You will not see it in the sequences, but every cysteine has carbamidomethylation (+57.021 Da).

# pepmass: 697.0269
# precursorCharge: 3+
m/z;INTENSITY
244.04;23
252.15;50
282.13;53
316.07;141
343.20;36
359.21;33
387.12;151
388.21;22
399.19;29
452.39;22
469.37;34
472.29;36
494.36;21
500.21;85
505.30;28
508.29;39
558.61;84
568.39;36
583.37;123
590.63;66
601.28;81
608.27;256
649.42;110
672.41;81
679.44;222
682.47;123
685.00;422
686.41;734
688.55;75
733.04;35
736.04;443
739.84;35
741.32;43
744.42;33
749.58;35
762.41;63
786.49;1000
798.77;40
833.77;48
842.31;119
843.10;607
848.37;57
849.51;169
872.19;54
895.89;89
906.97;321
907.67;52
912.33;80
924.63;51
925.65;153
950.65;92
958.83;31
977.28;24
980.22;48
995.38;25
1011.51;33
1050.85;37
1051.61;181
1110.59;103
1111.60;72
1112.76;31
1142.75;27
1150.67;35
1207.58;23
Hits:
1) EM(+15.99)GALTVGVVTR(+10.01)PFSFEGR(+10.01) | secure
Monoisotopic mass: 2088.0577 Da; Precursor mass error: +0.6 ppm; Cleavages seen: 9 of 18; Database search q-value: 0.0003; Residues the ladder does not order: E1-M2, G3-A4, L5-T6, G8-V9, P13-E17, G18-R19
Fragment matches: 316.07 is b3-H2O | 387.12 is b4-H2O | 388.21 is b4-H2O iso1 | 500.21 is b5-H2O or y4-H2O | 508.29 is y8++ | 558.61 is y9++ | 601.28 is b6-H2O | 608.27 is y10++ | 686.41 is y12++ | 736.04 is y13++ | 786.49 is y14++ or b15++ | 843.10 is y15++ | 849.51 is y7 | 906.97 is y17++ | 924.63 is b17++

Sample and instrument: The sample material stems from Staphylococcus aureus subsp. aureus str. Newman. The sample: strain: Newman; material: cells; medium: chemically defined medium without methionine; treatment: methionine addition after methionine deprivation; dose: 10 mM methionine. Proteins were subjected to digestion with trypsin. Expect fragment mass errors of up to 0.5 m/z.